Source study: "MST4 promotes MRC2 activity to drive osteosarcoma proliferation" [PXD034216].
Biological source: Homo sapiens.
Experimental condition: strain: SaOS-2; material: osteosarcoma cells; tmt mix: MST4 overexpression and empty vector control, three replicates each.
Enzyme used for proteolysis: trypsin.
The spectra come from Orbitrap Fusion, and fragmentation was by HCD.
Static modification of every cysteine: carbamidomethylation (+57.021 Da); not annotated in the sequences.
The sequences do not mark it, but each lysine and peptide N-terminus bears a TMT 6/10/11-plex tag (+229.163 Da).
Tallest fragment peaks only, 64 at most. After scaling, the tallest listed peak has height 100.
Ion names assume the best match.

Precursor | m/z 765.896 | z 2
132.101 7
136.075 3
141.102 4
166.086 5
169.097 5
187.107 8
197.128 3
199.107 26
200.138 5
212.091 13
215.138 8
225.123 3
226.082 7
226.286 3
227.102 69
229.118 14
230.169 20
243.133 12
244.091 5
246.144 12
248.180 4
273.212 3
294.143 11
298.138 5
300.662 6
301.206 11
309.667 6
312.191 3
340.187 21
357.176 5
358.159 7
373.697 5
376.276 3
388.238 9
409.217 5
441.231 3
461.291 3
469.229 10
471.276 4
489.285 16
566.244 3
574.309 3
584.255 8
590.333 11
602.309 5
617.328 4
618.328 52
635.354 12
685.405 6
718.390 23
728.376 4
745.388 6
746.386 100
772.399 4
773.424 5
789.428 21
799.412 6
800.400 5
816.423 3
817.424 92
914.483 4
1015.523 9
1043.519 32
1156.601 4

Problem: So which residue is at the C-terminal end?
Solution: Leucine or isoleucine, L/I.

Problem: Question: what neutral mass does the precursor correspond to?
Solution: 1529.777 Da [(m/z − 1.00728) × 2].

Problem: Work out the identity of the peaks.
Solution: y1 at 132.101 | AP-CO internal at 141.102 | AP internal at 169.097 | PE-CO internal at 199.107 | EL-CO internal at 215.138 | EL-H2O internal at 225.123 | EN-H2O internal at 226.082 | PE internal at 227.102 | y2-NH3 at 229.118 | whole tag at 230.169 | EL internal at 243.133 | EN internal at 244.091 | y2 at 246.144 | a1 at 273.212 | APE internal at 298.138 | b1 at 301.206 | PEL internal at 340.187 | y3-H2O at 357.176 | y3-NH3 at 358.159 | b2 at 388.238 | a3 at 461.291 | PELE internal at 469.229 | b3-H2O at 471.276 | b3 at 489.285 | a4 at 590.333 | b4 at 618.328 | a5 at 718.390 | b5-H2O at 728.376 | b5 at 746.386 | a6 at 789.428 | b6-H2O at 799.412 | b6-NH3 at 800.400 | b6 at 817.424 | b7 at 914.483 | a8 at 1015.523 | b8 at 1043.519 | b9 at 1156.601

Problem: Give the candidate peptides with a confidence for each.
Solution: ASTEQAPELENL
ID confidence: 99%

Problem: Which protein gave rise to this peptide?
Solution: Tenascin (TNC, P24821), residues 1069 to 1080.

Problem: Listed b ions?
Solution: b1, b2, b3, b4, b5, b6, b7, b8 and b9.

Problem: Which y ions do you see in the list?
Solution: y1 and y2.